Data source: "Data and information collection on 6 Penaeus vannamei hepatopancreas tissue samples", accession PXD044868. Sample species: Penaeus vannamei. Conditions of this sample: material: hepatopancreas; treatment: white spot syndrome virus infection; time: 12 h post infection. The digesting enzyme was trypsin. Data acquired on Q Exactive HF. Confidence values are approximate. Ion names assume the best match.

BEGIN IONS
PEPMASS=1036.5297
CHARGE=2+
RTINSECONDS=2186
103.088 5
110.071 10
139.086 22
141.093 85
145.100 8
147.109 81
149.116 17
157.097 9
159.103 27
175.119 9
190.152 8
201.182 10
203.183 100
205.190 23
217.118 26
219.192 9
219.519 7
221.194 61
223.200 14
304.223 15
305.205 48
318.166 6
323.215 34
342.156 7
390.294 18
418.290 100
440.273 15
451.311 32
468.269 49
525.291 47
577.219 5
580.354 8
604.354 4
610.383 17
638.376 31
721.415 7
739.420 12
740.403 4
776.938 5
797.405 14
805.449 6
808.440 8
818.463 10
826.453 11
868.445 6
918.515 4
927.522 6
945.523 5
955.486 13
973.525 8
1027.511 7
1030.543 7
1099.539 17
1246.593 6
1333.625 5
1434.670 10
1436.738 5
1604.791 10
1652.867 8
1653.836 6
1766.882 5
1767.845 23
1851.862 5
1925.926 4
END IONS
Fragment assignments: a1 at 440.273, y1 at 451.311, b1 at 468.269, b2 at 525.291, y2 at 580.354, a3 at 610.383, b3 at 638.376, b4-H2O at 721.415, b4 at 739.420, y4 at 797.405, b5-H2O at 808.440, b5 at 826.453, y5 at 868.445, a6 at 945.523, y6 at 955.486, b6 at 973.525, precursor-H2O^2 at 1027.511, b7 at 1030.543, y8 at 1099.539, y9 at 1246.593, y10 at 1333.625, y11 at 1434.670, y13 at 1604.791
Assignment: (itraq8)-YGITSFGSSAGC(cam)EK(itraq8)
Conf.: 99%
Calculated mass: 2071.0506 Da
Precursor error: -2.8 ppm
Measured neutral mass: 2071.045 Da
Peptide ends: one end was not made by the enzyme
Order not fixed by the main ion series: G11-C12